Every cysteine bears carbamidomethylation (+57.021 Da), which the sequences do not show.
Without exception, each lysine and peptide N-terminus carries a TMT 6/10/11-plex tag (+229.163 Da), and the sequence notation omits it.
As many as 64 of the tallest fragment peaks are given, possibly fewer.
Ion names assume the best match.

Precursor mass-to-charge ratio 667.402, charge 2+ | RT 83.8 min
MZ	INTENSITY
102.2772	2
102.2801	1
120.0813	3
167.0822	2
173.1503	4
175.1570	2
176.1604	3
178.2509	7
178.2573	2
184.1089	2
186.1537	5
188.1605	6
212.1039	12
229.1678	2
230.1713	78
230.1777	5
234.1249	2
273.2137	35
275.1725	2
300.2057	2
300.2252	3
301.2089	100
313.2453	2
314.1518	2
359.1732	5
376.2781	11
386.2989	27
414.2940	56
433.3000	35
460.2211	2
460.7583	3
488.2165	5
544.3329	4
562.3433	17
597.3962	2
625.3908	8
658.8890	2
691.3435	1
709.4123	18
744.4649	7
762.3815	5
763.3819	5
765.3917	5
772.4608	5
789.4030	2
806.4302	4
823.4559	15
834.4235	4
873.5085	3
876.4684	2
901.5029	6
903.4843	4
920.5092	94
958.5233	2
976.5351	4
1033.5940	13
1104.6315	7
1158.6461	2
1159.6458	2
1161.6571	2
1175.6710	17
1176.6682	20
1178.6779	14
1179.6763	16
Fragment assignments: 376.2781 y1, 433.3000 y2, 562.3433 y3, 709.4123 y4, 823.4559 y5, 920.5092 y6, 460.7583 y6 2+, 1033.5940 y7, 301.2089 b1, 414.2940 b2, 625.3908 b4, 772.4608 b5, 901.5029 b6, 958.5233 b7, 544.3329 y3-H2O, 806.4302 y5-NH3, 903.4843 y6-NH3, 273.2137 a1, 386.2989 a2, 597.3962 a4, 744.4649 a5, 873.5085 a6, 658.8890 precursor-NH3 2+, 184.1089 internal PN-CO, 212.1039 internal PN, 359.1732 internal PNF, 488.2165 internal PNFE, 120.0813 imm. F, 230.1713 whole tag
Possible identities:
  ALPNFEGK (confidence 99%)
PTMs: only the fixed ones
Monoisotopic mass: 1332.7807 Da
Bonds covered: 7 of 7
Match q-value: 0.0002
Protein match: RNA polymerase, sigma-24 subunit, ECF subfamily (Dhaf_2838, B8FXE3)
Residues: 44-51
Organism: Desulfitobacterium hafniense
Measured neutral mass: 1332.789 Da
Residues whose order the peaks leave open: none

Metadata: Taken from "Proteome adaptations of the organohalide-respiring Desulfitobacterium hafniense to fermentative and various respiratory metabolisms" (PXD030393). The analysed material came from Desulfitobacterium hafniense DCB-2. The sample: strain: DCB-2; material: cells; extract: OFF-Gel peptide fraction; fraction: 07. Digestion was done with trypsin. Precursors were fragmented using HCD; instrument: Orbitrap Fusion Lumos.